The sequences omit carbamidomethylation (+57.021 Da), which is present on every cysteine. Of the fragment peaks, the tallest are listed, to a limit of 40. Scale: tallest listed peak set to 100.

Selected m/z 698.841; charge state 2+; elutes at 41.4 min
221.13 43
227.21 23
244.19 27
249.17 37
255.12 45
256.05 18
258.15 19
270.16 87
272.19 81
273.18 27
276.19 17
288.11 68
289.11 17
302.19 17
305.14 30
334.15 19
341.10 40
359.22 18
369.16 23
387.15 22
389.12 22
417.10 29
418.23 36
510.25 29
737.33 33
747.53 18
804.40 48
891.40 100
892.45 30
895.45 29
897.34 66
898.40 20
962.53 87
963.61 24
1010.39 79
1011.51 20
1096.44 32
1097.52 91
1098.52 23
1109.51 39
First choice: ETGVICQVGFMR (0.90)
Elemental formula: C59H97N17O18S2; Bond coverage: 5 of 11; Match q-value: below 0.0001; Residues the ladder does not order: E1-G3, Q7-V8, G9-R12
Peak labels:
mz,ion
270.16,b3-H2O
288.11,b3
359.22,a4
369.16,b4-H2O
387.15,b4
510.25,y4
737.33,y6
897.34,y7
898.40,y7 isotope
1010.39,y8
1011.51,y8 isotope
1109.51,y9

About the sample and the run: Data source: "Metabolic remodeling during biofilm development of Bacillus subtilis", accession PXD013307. Sample species: Bacillus subtilis subsp. subtilis NCIB 3610 = ATCC 6051 = DSM 10. The sample: strain: NCIB 3610; material: pellicle biofilm cells; time: 28 h. The proteins were cleaved with trypsin. For these spectra the fragmentation method was HCD. Expect fragment mass errors of up to 0.5 m/z.